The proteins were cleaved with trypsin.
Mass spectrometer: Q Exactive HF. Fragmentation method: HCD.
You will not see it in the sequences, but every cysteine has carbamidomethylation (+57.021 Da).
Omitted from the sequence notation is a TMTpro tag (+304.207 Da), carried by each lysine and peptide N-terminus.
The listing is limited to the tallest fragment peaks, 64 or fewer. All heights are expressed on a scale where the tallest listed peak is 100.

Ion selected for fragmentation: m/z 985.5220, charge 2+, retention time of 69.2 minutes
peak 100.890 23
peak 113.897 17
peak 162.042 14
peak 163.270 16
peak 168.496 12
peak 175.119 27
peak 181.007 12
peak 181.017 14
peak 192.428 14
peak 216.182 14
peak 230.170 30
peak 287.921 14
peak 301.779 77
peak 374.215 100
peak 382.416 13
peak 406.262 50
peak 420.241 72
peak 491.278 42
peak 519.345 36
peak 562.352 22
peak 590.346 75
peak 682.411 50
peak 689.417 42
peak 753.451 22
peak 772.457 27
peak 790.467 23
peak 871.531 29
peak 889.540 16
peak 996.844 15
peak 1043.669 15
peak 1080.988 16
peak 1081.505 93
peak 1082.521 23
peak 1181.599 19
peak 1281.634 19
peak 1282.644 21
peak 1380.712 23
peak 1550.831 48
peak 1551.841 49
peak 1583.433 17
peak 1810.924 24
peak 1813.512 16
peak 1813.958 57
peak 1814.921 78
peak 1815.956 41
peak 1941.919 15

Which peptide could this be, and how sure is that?
1. DAVVTVPAYFNDAQR [99%]

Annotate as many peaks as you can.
{"175.119": "y1", "374.215": "y3", "420.241": "b1", "491.278": "b2", "562.352": "a3", "590.346": "b3", "689.417": "b4", "772.457": "b5-H2O", "790.467": "b5", "871.531": "b6-H2O", "889.540": "b6", "1081.505": "y9", "1281.634": "y11", "1282.644": "y11 iso1", "1380.712": "y12"}

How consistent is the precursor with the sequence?
That is an error of +3.3 ppm, since the calculated m/z is 985.5188.

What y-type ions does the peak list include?
y1, y3, y9, y11 and y12.

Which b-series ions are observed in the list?
b1, b2, b3, b4, b5 and b6.